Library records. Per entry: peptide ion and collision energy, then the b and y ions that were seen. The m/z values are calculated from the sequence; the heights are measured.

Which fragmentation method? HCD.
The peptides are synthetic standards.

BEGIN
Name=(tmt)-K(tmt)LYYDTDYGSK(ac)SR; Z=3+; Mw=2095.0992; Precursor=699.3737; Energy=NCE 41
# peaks
175.119[47.00] <y1>
262.151[13.00] <y2>
294.218[56.98] <b1(2+)>
350.760[39.99] <b2(2+)>
432.291[31.01] <b3(2+)>
478.228[3.00] <y8(2+)>
513.823[6.00] <b4(2+)>
519.289[9.00] <y4>
571.337[52.00] <b5(2+)>
576.310[25.00] <y5>
587.428[21.00] <b1>
621.860[4.00] <b6(2+)>
679.374[58.01] <b7(2+)>
700.512[6.00] <b2>
739.373[100.00] <y6>
760.906[6.00] <b8(2+)>
789.416[4.00] <b9(2+)>
854.400[12.00] <y7>
863.576[6.00] <b3>
955.448[36.01] <y8>
1070.475[11.00] <y9>
1141.666[4.00] <b5>
1233.538[10.00] <y10>
1357.740[4.00] <b7>
1396.602[5.00] <y11>
1509.686[4.00] <y12>
END